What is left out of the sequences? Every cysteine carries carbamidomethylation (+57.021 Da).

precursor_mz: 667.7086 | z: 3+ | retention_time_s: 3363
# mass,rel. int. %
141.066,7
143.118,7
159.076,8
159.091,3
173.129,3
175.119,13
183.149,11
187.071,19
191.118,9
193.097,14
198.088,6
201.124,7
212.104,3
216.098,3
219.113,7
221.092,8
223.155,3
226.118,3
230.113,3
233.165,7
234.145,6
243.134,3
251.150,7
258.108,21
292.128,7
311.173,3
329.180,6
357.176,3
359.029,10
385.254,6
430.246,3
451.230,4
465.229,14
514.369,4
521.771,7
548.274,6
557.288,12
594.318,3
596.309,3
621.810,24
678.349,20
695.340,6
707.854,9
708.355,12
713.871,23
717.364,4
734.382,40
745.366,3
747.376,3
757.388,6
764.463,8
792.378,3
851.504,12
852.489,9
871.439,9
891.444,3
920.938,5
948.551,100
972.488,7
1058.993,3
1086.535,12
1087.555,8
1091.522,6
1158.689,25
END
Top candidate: GEAVGSITQPLPSSYLIIR, probability 99%
Mods: none | Mass error: +4.9 ppm | Cleavages seen: 9 of 18 | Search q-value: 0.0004 | Protein: Oxysterol-binding protein-related protein 8 (OSBPL8, Q9BZF1) | Position in protein: 228-246 | Taxon: Homo sapiens | Neutral mass: 2000.104 Da
What each peak is: 159.08 is a2 | 175.12 is y1 | 187.07 is b2 | 230.11 is a3 | 258.11 is b3 | 329.18 is a4 | 357.18 is b4 | 514.37 is y4 | 548.27 is int PSSYL | 596.31 is b7-H2O | 764.46 is y6 | 851.50 is y7 | 948.55 is y8 | 1158.69 is y10

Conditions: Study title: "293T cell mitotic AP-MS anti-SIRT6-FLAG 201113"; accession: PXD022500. The biological material was derived from Homo sapiens. The sample was digested using trypsin. Fragmentation by HCD; spectra measured on Q Exactive HF.